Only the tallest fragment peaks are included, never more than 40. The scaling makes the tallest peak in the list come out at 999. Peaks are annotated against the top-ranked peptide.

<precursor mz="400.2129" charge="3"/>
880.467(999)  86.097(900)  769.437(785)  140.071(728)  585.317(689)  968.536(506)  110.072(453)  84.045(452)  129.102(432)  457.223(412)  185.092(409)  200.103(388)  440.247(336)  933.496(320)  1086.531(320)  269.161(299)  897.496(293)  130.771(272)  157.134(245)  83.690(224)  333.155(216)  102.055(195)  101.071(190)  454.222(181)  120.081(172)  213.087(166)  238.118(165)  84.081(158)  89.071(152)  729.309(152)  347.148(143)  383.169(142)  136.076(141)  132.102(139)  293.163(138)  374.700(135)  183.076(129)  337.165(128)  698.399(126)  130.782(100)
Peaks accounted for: 132.102 y1; 269.161 y2; 457.223 y4; 585.317 y5; 293.163 y5++; 698.399 y6; 769.437 y7; 897.496 y8; 968.536 y9; 880.467 y8-NH3; 213.087 b2-H2O; 102.055 a1; 200.103 AQ internal; 454.222 KGMH internal; 84.045 immonium E-H2O; 84.081 immonium K-NH3; 86.097 immonium L/I; 101.071 immonium Q; 110.072 immonium H
Ranked matches:
#1 ETAQAIKGMHI (prob. 99%)
Mods: none | Theoretical neutral mass: 1197.6176 Da | Bonds covered: 8 of 10 | Protein's organism: Homo sapiens | Observed mass: 1197.617 Da

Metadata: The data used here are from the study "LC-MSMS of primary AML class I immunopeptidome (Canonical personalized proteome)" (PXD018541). Species of origin: Homo sapiens. The study sought tumor-specific antigens for an anti-leukemia vaccine by deep profiling of MHC class I-presented peptides from primary acute myeloid leukemia samples of 19 patients. Immunopeptidomes were searched against personalized canonical proteomes derived from each patient's RNA sequencing. One patient sample was expanded as a xenograft tumor in immunodeficient mice. Experimental condition: material: leukemic blasts; clinical group: acute myeloid leukemia; extract: MHC class I peptides. Enzyme: none (no digestion step). The measurements were made on Q Exactive HF.